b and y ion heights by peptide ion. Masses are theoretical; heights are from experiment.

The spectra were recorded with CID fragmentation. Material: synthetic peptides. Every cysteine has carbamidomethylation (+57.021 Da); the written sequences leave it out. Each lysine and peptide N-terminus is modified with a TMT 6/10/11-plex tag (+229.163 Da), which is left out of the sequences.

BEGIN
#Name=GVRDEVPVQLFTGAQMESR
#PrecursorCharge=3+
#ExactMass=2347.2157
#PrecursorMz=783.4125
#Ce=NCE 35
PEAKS
262.151;80 "y2"
325.650;40 "y5^2"
329.198;120 "b4^2"
393.719;200 "b5^2"
443.253;80 "b6^2"
491.780;160 "b7^2"
522.234;80 "y4"
541.314;200 "b8^2"
542.361;40 "b3"
605.343;1000 "b9^2"
634.309;40 "y11^2"
650.293;80 "y5"
657.388;120 "b4"
661.885;680 "b10^2"
721.330;240 "y6"
732.369;120 "y13^2"
735.419;480 "b11^2"
786.431;80 "b5"
814.454;120 "b13^2"
849.972;120 "b14^2"
879.399;520 "y8"
885.499;200 "b6"
914.002;120 "b15^2"
979.522;80 "b16^2"
981.989;40 "y17^2"
1026.467;440 "y9"
1031.523;80 "y18^2"
1044.043;240 "b17^2"
1081.620;160 "b8"
1087.559;120 "b18^2"
1139.551;200 "y10"
1209.679;80 "b9"
1267.610;80 "y11"
1322.763;40 "b10"
END

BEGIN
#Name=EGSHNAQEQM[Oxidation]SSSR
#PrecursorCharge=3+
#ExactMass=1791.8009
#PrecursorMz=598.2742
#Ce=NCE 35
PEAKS
262.151;20 "y2"
320.666;140 "b4^2"
349.183;20 "y3"
377.688;370 "b5^2"
413.206;370 "b6^2"
416.234;20 "b2"
436.215;80 "y4"
477.236;200 "b7^2"
484.709;50 "y8^2"
503.266;90 "b3"
520.227;50 "y9^2"
541.757;220 "b8^2"
577.249;1000 "y10^2"
583.250;80 "y5"
605.786;50 "b9^2"
640.325;160 "b4"
679.304;60 "b10^2"
711.309;110 "y6"
722.820;10 "b11^2"
754.368;50 "b5"
809.852;10 "b13^2"
825.405;40 "b6"
840.352;170 "y7"
953.464;20 "b7"
968.410;140 "y8"
1039.447;70 "y9"
1153.490;20 "y10"
END

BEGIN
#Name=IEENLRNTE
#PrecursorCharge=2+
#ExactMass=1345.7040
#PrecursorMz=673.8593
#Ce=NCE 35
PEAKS
249.108;75 "y2"
260.130;45 "y4^2"
316.672;60 "y5^2"
343.254;478 "b1"
363.151;30 "y3"
373.693;45 "y6^2"
472.297;955 "b2"
492.787;1000 "b6^2"
502.736;284 "y8^2"
519.252;209 "y4"
549.809;642 "b7^2"
600.333;955 "b8^2"
601.339;955 "b3"
632.336;254 "y5"
715.382;761 "b4"
746.379;731 "y6"
828.466;642 "b5"
875.422;731 "y7"
984.568;45 "b6"
1004.464;911 "y8"
END

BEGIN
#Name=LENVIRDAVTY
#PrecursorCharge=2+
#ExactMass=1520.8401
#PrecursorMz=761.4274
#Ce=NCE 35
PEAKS
283.129;70 "y2"
343.254;130 "b1"
468.761;10 "y8^2"
472.297;170 "b2"
477.800;140 "b6^2"
535.314;1000 "b7^2"
570.832;300 "b8^2"
586.340;150 "b3"
620.367;600 "b9^2"
670.890;630 "b10^2"
685.408;280 "b4"
724.362;130 "y6"
798.492;210 "b5"
837.446;110 "y7"
936.515;60 "y8"
954.593;20 "b6"
1050.558;220 "y9"
1069.620;20 "b7"
1140.657;50 "b8"
1179.600;190 "y10"
1239.726;120 "b9"
END

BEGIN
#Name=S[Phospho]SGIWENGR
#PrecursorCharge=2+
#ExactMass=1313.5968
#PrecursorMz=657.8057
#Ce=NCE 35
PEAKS
232.140;130 "y2"
331.156;130 "y5^2"
346.183;880 "y3"
387.698;120 "y6^2"
397.169;380 "b1"
416.209;140 "y7^2"
459.725;80 "y8^2"
475.226;590 "y4"
484.201;170 "b2"
541.222;230 "b3"
661.305;90 "y5"
774.389;250 "y6"
831.411;410 "y7"
840.385;450 "b5"
918.443;1000 "y8"
969.428;820 "b6"
1083.471;150 "b7"
1140.492;150 "b8"
END

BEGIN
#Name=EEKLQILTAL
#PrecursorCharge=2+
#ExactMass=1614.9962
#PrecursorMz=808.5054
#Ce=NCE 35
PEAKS
359.213;30 "b1"
488.255;51 "b2"
530.355;30 "y5"
543.832;717 "b5^2"
600.374;748 "b6^2"
656.916;1000 "b7^2"
707.440;828 "b8^2"
742.958;667 "b9^2"
845.513;30 "b3"
958.597;51 "b4"
1086.656;71 "b5"
1128.755;40 "y8"
1199.740;71 "b6"
1257.798;30 "y9"
1312.824;40 "b7"
END

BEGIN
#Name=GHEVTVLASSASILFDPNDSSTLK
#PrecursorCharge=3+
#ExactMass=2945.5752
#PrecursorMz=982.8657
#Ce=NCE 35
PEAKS
376.276;130 "y1"
377.208;40 "b5^2"
426.742;30 "b6^2"
483.285;100 "b7^2"
489.360;60 "y2"
518.803;120 "b8^2"
545.801;80 "y8^2"
553.293;70 "b3"
562.319;80 "b9^2"
590.407;40 "y3"
603.314;20 "y9^2"
605.835;20 "b10^2"
641.354;50 "b11^2"
652.362;20 "b4"
676.848;100 "y10^2"
677.440;60 "y4"
684.870;160 "b12^2"
733.390;120 "y11^2"
741.412;70 "b13^2"
753.409;20 "b5"
764.472;40 "y5"
789.932;20 "y12^2"
797.954;810 "b14^2"
833.448;30 "y13^2"
852.478;90 "b6"
871.488;430 "b15^2"
879.498;40 "y6"
929.001;1000 "b16^2"
955.999;30 "y16^2"
965.562;80 "b7"
993.541;20 "y7"
1034.549;30 "b18^2"
1036.599;70 "b8"
1090.594;590 "y8"
1092.063;70 "b19^2"
1123.631;20 "b9"
1135.579;90 "b20^2"
1179.095;40 "b21^2"
1205.621;570 "y9"
1229.619;60 "b22^2"
1262.173;20 "y22^2"
1281.700;10 "b11"
1286.161;230 "b23^2"
1352.690;340 "y10"
1368.732;10 "b12"
1465.774;160 "y11"
1594.900;20 "b14"
1856.996;20 "b16"
END

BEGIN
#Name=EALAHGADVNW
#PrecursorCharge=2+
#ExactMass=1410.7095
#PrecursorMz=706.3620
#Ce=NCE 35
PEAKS
319.140;50 "y2"
359.213;10 "b1"
376.219;30 "b5^2"
404.729;30 "b6^2"
430.250;30 "b2"
440.248;50 "b7^2"
497.761;550 "b8^2"
533.235;140 "y4"
543.334;40 "b3"
547.296;190 "b9^2"
604.273;1000 "y5"
614.371;150 "b4"
661.294;50 "y6"
751.430;130 "b5"
798.353;40 "y7"
808.451;30 "b6"
869.390;20 "y8"
879.489;50 "b7"
994.516;60 "b8"
1093.584;90 "b9"
END

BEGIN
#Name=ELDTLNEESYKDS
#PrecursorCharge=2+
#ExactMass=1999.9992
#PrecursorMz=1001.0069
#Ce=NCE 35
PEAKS
359.213;50 "b1"
472.297;60 "b2"
578.335;50 "y3"
587.324;370 "b3"
600.783;130 "y8^2"
657.325;10 "y9^2"
688.371;70 "b4"
741.398;50 "y4"
801.456;80 "b5"
821.904;10 "y12^2"
828.430;150 "y5"
890.972;200 "b11^2"
915.498;80 "b6"
948.486;1000 "b12^2"
957.473;190 "y6"
1044.541;90 "b7"
1086.515;50 "y7"
1173.584;110 "b8"
1200.558;120 "y8"
1260.616;30 "b9"
1313.642;70 "y9"
1414.690;340 "y10"
1423.679;20 "b10"
1529.717;50 "y11"
1642.801;40 "y12"
END

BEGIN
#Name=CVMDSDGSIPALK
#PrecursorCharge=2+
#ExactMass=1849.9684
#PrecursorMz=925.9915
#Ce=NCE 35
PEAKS
376.276;170 "y1"
390.201;100 "b1"
489.360;220 "y2"
560.397;20 "y3"
620.310;90 "b3"
657.450;1000 "y4"
735.337;610 "b4"
770.534;70 "y5"
822.369;50 "b5"
857.566;40 "y6"
914.587;370 "y7"
937.396;470 "b6"
994.417;50 "b7"
1029.614;40 "y8"
1081.449;200 "b8"
1116.646;420 "y9"
1194.533;400 "b9"
1231.673;70 "y10"
1291.586;10 "b10"
1362.714;150 "y11"
1461.782;50 "y12"
1475.707;100 "b12"
END

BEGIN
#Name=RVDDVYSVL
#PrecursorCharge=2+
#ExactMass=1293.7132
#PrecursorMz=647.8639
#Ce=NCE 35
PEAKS
231.170;40 "y2"
358.200;340 "b4^2"
386.271;40 "b1"
407.735;80 "b5^2"
481.266;50 "y4"
485.340;10 "b2"
489.266;350 "b6^2"
532.782;1000 "b7^2"
580.334;30 "y5"
582.317;940 "b8^2"
600.367;210 "b3"
715.394;190 "b4"
814.462;100 "b5"
977.525;150 "b6"
1064.557;150 "b7"
1163.626;30 "b8"
END